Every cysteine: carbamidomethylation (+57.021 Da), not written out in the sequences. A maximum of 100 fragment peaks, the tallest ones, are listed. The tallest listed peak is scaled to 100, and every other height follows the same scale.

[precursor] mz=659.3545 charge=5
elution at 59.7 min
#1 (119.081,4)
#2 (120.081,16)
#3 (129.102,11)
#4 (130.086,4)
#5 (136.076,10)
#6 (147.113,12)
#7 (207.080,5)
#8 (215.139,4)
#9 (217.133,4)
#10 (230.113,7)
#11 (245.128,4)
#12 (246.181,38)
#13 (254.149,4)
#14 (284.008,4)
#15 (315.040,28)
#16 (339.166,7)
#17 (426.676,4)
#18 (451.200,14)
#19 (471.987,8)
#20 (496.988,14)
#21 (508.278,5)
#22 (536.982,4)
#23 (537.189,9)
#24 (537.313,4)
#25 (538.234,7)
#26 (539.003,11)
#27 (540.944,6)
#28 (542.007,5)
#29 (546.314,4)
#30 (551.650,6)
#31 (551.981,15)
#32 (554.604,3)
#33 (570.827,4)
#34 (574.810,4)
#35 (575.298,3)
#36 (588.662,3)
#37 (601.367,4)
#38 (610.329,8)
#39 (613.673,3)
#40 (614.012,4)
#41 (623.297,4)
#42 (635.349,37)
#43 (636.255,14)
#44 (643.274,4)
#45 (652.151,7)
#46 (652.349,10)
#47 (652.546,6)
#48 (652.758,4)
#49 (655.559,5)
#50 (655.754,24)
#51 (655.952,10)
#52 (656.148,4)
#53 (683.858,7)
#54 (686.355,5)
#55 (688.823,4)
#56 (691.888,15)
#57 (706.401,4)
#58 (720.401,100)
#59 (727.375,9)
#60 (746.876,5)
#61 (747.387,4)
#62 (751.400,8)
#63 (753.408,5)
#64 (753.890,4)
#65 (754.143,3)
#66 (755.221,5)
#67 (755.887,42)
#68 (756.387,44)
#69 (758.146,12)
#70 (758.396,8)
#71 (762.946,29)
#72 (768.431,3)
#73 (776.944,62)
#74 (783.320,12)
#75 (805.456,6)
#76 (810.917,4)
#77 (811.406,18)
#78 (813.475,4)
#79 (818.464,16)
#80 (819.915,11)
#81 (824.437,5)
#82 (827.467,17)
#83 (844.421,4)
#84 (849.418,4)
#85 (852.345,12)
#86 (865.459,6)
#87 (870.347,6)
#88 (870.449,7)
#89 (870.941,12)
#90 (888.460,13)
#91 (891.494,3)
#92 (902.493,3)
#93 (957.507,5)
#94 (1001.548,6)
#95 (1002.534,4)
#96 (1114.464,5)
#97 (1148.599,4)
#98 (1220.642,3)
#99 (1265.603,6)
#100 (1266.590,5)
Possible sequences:
1) GLRETLSRNLELGLTQGSFAFIHKDFDVK picked at isotope +1, strong
PTMs: none
Calculated monoisotopic mass: 3290.7412 Da
Matched intensity: 60%
Cleavages seen: 18 of 28
Source protein: Protein Z-dependent protease inhibitor (SERPINA10, Q9UK55)
Taxon: Homo sapiens
Peak annotations: 147.11 (y1), 246.18 (y2), 508.28 (y4), 623.30 (y5), 751.40 (y6), 888.46 (y7), 1001.55 (y8), 1148.60 (y9), 574.81 (y9^2), 610.33 (y10^2), 683.86 (y11^2), 727.38 (y12^2), 755.89 (y13^2), 819.92 (y14^2), 870.45 (y15^2), 570.83 (b10^2), 635.35 (b11^2), 691.89 (b12^2), 720.40 (b13^2), 776.94 (b14^2), 827.47 (b15^2), 551.98 (b15^3), 891.49 (b16^2), 613.67 (b17^3), 129.10 (y1-H2O), 130.09 (y1-NH3), 746.88 (y13-H2O^2), 810.92 (y14-H2O^2), 811.41 (y14-NH3^2), 768.43 (b14-NH3^2), 818.46 (b15-H2O^2), 655.56 (parent-H2O^5), 655.75 (parent-NH3^5), 215.14 (int TL), 230.11 (int TQ), 120.08 (F immonium), 614.01 (b17^3 isotope), 655.95 (parent-NH3^5 isotope), 656.15 (parent-NH3^5 2nd isotope), 756.39 (y13^2 isotope)

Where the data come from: Sample from Homo sapiens. Proteins were cut into peptides with trypsin. Which fragmentation method? HCD.